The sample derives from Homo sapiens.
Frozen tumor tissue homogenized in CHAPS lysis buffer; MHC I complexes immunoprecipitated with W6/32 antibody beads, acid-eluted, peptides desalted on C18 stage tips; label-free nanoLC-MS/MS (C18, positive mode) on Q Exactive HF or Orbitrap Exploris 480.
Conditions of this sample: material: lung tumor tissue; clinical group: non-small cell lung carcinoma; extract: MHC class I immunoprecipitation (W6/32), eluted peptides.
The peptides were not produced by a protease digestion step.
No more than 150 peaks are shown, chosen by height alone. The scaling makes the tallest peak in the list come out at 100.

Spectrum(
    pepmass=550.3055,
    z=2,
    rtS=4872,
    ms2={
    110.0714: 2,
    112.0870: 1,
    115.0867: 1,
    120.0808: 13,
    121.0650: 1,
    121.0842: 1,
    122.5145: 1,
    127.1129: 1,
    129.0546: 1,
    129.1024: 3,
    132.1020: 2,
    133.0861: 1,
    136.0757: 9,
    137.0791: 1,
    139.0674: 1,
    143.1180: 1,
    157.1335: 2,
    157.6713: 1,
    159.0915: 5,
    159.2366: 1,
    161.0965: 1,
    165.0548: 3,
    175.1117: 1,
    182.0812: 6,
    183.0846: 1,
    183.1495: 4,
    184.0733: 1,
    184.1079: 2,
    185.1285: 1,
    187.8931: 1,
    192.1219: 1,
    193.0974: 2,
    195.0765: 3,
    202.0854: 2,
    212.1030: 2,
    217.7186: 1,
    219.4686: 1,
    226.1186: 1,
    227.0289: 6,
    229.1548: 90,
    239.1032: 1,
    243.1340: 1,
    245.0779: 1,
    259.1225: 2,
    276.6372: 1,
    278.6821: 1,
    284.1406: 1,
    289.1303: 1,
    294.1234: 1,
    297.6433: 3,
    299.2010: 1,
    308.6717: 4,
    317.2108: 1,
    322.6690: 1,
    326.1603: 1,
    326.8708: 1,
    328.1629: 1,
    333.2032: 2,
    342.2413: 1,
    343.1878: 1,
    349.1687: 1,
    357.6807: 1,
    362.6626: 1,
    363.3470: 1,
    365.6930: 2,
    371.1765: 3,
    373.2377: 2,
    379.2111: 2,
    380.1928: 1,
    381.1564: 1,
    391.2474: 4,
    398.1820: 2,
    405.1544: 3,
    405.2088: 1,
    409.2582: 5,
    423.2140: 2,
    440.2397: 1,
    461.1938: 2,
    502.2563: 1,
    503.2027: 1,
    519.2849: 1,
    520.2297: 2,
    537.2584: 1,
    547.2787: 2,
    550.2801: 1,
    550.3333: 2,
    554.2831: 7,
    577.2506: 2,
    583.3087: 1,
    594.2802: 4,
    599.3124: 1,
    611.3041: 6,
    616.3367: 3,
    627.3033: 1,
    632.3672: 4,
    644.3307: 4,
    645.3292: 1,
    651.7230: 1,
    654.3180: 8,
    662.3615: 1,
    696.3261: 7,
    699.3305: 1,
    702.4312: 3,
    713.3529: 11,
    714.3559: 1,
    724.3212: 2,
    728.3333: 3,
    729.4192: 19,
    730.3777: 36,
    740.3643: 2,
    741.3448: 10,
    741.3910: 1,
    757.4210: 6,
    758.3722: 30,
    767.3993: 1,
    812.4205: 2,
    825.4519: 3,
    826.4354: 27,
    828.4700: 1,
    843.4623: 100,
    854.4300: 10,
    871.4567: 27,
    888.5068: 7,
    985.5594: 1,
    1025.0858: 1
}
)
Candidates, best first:
* NPWRGFLPL (prob. 0.99)
Molecular formula: C54H78N14O11
Monoisotopic mass: 1098.5974 Da
Backbone bonds with an ion: 8 of 8
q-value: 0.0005
Organism: Homo sapiens
Observed mass: 1098.596 Da
Peaks accounted for: 112.0870 -> R-NH3 immonium, 120.0808 -> F immonium, 121.0842 -> F immonium iso1, 132.1020 -> y1+, 159.0915 -> W immonium, 184.1079 -> a2+, 195.0765 -> b2-NH3+, 212.1030 -> b2+, 229.1548 -> y2+, 284.1406 -> int PW, 297.6433 -> b5-NH3++, 342.2413 -> y3+, 343.1878 -> int WR, 371.1765 -> b6-NH3++, 381.1564 -> b3-NH3+, 398.1820 -> b3+, 440.2397 -> int PWR, 537.2584 -> b4-NH3+, 547.2787 -> int WRGF, 554.2831 -> b4+, 583.3087 -> a5+, 594.2802 -> b5-NH3+, 611.3041 -> b5+, 644.3307 -> int PWRGF, 645.3292 -> int PWRGF iso1, 702.4312 -> y6+, 730.3777 -> a6+, 740.3643 -> b6-H2O+, 741.3448 -> b6-NH3+, 758.3722 -> b6+, 843.4623 -> a7+, 854.4300 -> b7-NH3+, 871.4567 -> b7+, 888.5068 -> y7+, 985.5594 -> y8+